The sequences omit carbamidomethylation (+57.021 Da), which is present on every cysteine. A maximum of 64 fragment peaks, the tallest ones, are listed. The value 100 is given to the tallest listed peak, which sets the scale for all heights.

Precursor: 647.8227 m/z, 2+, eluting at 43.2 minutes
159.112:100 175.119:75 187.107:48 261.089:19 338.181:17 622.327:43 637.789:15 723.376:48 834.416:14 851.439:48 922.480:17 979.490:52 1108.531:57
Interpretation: SVEGAQTGQVYR
Estimated confidence: high
Competing matches: none in contention
PTMs: none
Monoisotopic mass: 1293.6313 Da
Matched intensity: 94%
Cleavages seen: 8 of 11
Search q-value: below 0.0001
Protein: Probable short-chain dehydrogenase (PA1066, Q9I4Q8)
Organism: Pseudomonas aeruginosa
Fragment assignments:
159.112,a(2)
175.119,y(1)
1108.531,y(10)
979.490,y(9)
851.439,y(7)
187.107,b(2)
723.376,y(6)
622.327,y(5)
338.181,y(2)
922.480,y(8)
834.416,y(7)-NH3

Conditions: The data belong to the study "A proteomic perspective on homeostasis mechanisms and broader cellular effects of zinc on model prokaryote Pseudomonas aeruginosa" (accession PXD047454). The specimen is from Pseudomonas aeruginosa PAO1. The sample: material: cells; medium: M9 minimal medium; time: 16 h (mid-log phase). The digesting enzyme was trypsin. Mass spectrometer: Q Exactive.